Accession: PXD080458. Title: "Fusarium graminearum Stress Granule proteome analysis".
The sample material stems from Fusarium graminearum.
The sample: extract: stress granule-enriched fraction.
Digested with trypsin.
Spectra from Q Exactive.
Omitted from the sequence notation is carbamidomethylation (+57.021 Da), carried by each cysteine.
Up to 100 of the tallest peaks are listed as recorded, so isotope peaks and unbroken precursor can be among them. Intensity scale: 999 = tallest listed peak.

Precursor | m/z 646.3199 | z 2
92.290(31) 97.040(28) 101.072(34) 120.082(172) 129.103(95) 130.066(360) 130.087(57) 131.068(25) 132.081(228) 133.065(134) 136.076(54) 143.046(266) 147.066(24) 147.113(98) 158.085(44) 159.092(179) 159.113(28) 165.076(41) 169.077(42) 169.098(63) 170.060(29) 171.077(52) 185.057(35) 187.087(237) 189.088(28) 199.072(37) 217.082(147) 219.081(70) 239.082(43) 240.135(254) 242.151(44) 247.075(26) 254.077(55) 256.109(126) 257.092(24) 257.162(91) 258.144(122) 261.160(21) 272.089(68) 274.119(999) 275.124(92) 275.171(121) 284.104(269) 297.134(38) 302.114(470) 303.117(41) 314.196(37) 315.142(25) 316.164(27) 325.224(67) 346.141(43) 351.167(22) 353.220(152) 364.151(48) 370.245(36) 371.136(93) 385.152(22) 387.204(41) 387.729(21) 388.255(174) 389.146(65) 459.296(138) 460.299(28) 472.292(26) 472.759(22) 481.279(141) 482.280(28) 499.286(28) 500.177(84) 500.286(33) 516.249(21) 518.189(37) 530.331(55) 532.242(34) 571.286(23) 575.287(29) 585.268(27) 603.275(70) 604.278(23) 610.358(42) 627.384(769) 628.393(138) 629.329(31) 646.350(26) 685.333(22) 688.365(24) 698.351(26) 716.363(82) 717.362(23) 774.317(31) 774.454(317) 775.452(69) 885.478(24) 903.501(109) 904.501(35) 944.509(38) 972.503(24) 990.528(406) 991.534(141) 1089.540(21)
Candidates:
1. DWSEFPAALQK (confidence 99%)
Mods: none | Formula: C60H86N14O18 | Calculated monoisotopic mass: 1290.6245 Da | Error: +0.6 ppm | Share of listed intensity explained: 69% | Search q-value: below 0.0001 | From protein: Phosphoglycolate phosphatase (FUG_LOCUS89395, A0A4U9EVJ6) | Protein positions: 229-239 | Precursor neutral mass: 1290.625 Da
Fragment ions:
  147.113 y_1
  275.171 y_2
  388.255 y_3
  459.296 y_4
  530.331 y_5
  627.384 y_6
  314.196 y_6 2+
  774.454 y_7
  387.729 y_7 2+
  903.501 y_8
  990.528 y_9
  302.114 b_2
  389.146 b_3
  518.189 b_4
  129.103 y_1-H2O
  130.087 y_1-NH3
  257.162 y_2-H2O
  258.144 y_2-NH3
  370.245 y_3-H2O
  610.358 y_6-NH3
  885.478 y_8-H2O
  284.104 b_2-H2O
  371.136 b_3-H2O
  500.177 b_4-H2O
  274.119 a_2
  169.098 PA internal
  189.088 SE-CO internal
  199.072 SE-H2O internal
  217.082 SE internal
  240.135 PAA internal
  242.151 LQ internal
  316.164 FPA internal
  346.141 SEF-H2O internal
  353.220 PAAL internal
  364.151 SEF internal
  387.204 FPAA internal
  481.279 PAALQ internal
  101.072 immonium Q
  120.082 immonium F
  159.092 immonium W
  275.124 a_2 iso1
  303.117 b_2 iso1
  460.299 y_4 iso1
  482.280 PAALQ internal iso1
  628.393 y_6 iso1
  775.452 y_7 iso1
  904.501 y_8 iso1
  991.534 y_9 iso1